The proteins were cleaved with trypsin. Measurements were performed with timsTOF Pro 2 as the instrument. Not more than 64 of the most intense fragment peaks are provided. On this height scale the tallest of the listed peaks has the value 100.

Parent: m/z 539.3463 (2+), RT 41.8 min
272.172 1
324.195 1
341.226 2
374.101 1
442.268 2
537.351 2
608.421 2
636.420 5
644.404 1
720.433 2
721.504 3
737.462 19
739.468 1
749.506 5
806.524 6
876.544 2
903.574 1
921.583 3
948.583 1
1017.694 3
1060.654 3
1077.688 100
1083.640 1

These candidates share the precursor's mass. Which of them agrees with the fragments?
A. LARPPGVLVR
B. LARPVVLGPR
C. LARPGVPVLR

Option B. b and y ions with a match: 3 for A, 8 for B and 3 for C.

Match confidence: 99%
Fragment ions:
272.172,y2+
737.462,y7+
341.226,b3+
537.351,b5+
636.420,b6+
749.506,b7+
806.524,b8+
903.574,b9+
720.433,y7-NH3+
876.544,y8-NH3+
608.421,a6+
721.504,a7+
1077.688,parent+